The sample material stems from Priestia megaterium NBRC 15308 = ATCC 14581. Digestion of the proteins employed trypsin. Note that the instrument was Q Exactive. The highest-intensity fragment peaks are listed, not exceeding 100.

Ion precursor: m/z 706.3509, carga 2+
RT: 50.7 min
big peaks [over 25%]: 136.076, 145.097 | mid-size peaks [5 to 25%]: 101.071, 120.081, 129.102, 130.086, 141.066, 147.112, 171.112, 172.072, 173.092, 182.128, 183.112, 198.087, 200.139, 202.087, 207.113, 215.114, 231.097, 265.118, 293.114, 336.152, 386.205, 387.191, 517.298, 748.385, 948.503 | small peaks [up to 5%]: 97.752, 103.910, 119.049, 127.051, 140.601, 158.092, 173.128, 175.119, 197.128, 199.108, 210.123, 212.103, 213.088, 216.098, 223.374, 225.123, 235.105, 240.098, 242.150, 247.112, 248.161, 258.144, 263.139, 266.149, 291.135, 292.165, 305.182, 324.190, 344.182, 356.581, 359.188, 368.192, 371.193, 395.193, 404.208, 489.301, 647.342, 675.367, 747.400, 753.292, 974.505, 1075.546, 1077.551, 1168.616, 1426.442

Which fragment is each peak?
101.071 [imm Q], 129.102 [y1-H2O], 130.086 [y1-NH3], 136.076 [imm Y], 145.097 [a2], 147.112 [y1], 173.092 [b2], 207.113 [AY-CO internal], 213.088 [TE-H2O internal], 231.097 [TE internal], 235.105 [AY internal], 242.150 [LQ internal], 258.144 [y2-H2O], 265.118 [YE-CO internal], 293.114 [YE internal], 336.152 [b3], 344.182 [LTE internal], 371.193 [ELQ internal], 386.205 [y3-H2O], 387.191 [y3-NH3], 404.208 [y3], 517.298 [y4], 747.400 [y6]

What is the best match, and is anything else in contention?
1. TAYESLTELQEK, probability 99%

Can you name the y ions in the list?
y1, y3, y4 and y6.

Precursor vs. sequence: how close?
The calculated m/z equals 706.3512; accordingly, the error equals -0.4 ppm.